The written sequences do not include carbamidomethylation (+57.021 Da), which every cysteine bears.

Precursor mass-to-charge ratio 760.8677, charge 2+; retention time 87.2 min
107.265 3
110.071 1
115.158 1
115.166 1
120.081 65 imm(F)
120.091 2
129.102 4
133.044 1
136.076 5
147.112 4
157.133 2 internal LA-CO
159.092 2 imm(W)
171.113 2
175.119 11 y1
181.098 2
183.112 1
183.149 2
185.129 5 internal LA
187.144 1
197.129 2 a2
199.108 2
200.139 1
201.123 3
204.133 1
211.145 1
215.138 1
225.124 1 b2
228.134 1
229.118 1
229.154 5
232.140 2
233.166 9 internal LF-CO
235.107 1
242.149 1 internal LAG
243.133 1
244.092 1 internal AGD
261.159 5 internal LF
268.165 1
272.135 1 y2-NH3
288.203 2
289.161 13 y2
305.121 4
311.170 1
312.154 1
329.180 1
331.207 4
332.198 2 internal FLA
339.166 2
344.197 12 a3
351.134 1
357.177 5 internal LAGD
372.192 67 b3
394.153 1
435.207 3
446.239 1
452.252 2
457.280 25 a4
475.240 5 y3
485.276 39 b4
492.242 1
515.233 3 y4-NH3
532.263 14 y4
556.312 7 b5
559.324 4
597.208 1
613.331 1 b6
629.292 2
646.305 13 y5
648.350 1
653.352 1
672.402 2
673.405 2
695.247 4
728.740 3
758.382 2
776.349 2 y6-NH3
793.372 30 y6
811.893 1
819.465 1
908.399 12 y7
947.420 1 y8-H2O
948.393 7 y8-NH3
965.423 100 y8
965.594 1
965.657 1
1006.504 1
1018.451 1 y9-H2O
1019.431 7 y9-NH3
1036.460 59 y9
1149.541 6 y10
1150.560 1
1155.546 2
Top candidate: (-17.03)-QLFLAGDFNGWNR (99%)
Theoretical neutral mass: 1519.7208 Da; Precursor mass error: +0.0 ppm; Intensity explained: 83%; Backbone bonds with an ion: 11 of 12; Protein match: 1,4-alpha-glucan branching enzyme (PSYICH_LOCUS12677, A0A9P0GJT3); Location: 87-99; Protein's organism: Psylliodes chrysocephalus; Neutral mass: 1519.721 Da; Residues whose order the peaks leave open: Q1-L2

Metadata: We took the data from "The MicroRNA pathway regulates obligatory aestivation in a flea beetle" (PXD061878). Sample species: Psylliodes chrysocephalus. Recorded for this sample: material: whole body, adult females (pool of 4). Peptides were produced with trypsin as the protease. Mass spectrometer Q Exactive, fragmentation HCD.